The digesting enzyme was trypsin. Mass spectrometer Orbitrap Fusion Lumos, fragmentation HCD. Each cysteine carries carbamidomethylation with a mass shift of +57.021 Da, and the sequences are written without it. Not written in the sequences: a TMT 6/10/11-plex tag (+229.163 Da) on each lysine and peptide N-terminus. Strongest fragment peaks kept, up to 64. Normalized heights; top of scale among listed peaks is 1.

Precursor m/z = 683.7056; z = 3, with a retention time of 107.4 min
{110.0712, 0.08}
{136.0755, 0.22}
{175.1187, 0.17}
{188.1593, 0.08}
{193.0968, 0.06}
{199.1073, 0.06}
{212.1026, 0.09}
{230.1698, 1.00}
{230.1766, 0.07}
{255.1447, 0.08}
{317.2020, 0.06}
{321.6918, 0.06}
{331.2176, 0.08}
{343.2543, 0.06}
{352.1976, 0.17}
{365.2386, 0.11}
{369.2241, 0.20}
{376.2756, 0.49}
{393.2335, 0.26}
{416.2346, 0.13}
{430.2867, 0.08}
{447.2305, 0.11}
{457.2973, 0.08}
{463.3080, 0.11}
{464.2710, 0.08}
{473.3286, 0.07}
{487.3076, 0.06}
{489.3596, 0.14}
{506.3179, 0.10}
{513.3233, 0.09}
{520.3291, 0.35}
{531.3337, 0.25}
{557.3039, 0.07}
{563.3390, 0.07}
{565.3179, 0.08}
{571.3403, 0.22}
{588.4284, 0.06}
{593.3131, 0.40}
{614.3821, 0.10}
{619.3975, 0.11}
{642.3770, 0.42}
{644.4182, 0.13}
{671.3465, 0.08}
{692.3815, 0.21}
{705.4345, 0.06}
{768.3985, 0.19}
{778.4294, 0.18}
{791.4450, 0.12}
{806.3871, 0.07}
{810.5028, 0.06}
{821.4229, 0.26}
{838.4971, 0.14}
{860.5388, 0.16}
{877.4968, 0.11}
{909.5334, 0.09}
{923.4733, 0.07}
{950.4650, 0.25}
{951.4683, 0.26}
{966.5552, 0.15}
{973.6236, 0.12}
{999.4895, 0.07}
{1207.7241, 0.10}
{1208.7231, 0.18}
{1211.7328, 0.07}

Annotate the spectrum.
y1	376.2756
y2	463.3080
y3	520.3291
y4	619.3975
y6	791.4450
b1	343.2543
b2	457.2973
b3	571.3403
b4	642.3770
b6	838.4971
b7	909.5334
b8	966.5552
a4	614.3821
a6	810.5028
imm(Y)	136.0755
intact tag	230.1698

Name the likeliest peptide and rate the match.
LNNAPVAGYEGDVGSK, firm
Probable co-eluting peptide: SFEVEEVETPNSTPPR [z=3] - y1 175.1187, y3 369.2241, b2 464.2710, y5 557.3039, b3 593.3131, y6 671.3465, b4 692.3815, y7 768.3985, b5 821.4229, b6 950.4650